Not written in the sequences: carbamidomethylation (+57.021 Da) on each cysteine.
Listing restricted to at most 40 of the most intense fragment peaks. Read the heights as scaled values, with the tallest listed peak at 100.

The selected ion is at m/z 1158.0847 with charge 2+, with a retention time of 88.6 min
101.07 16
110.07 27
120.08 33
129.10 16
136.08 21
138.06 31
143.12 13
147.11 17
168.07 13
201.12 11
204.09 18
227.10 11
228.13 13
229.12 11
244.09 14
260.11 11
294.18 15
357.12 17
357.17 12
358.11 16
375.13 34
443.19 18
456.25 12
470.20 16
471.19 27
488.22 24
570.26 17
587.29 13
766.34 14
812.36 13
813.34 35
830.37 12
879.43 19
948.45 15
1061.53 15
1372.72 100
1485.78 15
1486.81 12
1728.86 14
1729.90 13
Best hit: QMDLVNEIPFTYEQLSIFK (confidence 90%)
PTMs: none
Monoisotopic mass: 2314.1555 Da
Error: -0.3 ppm
Bonds covered: 8 of 18
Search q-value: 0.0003
Source protein: Mesothelin (Msln, Q61468)
Residues: 337-355
Measured neutral mass: 2314.155 Da
Order taken from the database: Q1-M2, N6-E7, P9-I17
Interpreted peaks:
147.11,y1+
294.18,y2+
1372.72,y11+
1485.78,y12+
1728.86,y14+
260.11,b2+
375.13,b3+
488.22,b4+
587.29,b5+
830.37,b7+
129.10,y1-H2O+
357.12,b3-H2O+
358.11,b3-NH3+
470.20,b4-H2O+
471.19,b4-NH3+
570.26,b5-NH3+
812.36,b7-H2O+
813.34,b7-NH3+
101.07,a1+
201.12,int(LS)
229.12,int(DL)
244.09,int(NE)
766.34,int(PFTYEQ)
120.08,imm F
136.08,imm Y

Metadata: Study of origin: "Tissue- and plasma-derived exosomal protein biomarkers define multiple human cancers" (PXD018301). Species listed for the study: Homo sapiens and Mus musculus. Conditions of this sample: strain: 4T1 (breast cancer cell line); material: exosomes from cell culture supernatant; extract: sequential ultracentrifugation, tryptic digest. Proteolysis was carried out with trypsin. Method used for fragmentation: HCD.